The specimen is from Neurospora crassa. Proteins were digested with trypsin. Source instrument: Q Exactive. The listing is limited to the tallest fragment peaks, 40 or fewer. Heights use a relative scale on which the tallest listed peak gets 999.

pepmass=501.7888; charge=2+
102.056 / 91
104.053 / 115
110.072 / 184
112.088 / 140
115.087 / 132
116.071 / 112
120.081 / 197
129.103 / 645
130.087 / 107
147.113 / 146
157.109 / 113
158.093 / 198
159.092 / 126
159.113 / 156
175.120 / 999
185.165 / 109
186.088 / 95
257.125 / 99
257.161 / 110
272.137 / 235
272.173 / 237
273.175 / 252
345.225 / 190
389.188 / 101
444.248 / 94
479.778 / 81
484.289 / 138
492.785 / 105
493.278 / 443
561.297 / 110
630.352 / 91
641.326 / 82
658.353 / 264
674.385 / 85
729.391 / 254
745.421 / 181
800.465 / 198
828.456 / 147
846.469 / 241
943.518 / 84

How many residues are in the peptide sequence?
A total of 9 residues.

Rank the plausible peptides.
1. RTALSEAVR | high, 99%

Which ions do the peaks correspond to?
175.120 = y1+, 345.225 = y3+, 561.297 = y5+, 674.385 = y6+, 745.421 = y7+, 846.469 = y8+, 658.353 = b6+, 729.391 = b7+, 828.456 = b8+, 157.109 = y1-H2O+, 158.093 = y1-NH3+, 257.161 = y2-NH3+, 641.326 = b6-NH3+, 800.465 = a8+, 492.785 = p-H2O++, 493.278 = p-NH3++, 102.056 = imm. E, 112.088 = imm. R-NH3

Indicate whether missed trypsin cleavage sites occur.
1, after R1.

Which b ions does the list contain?
b6, b7 and b8.

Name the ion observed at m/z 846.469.
Assignment for m/z 846.469: y8+, i.e. the last 8 residues (TALSEAVR), charge 1+.

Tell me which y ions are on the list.
y1, y3, y5, y6, y7 and y8.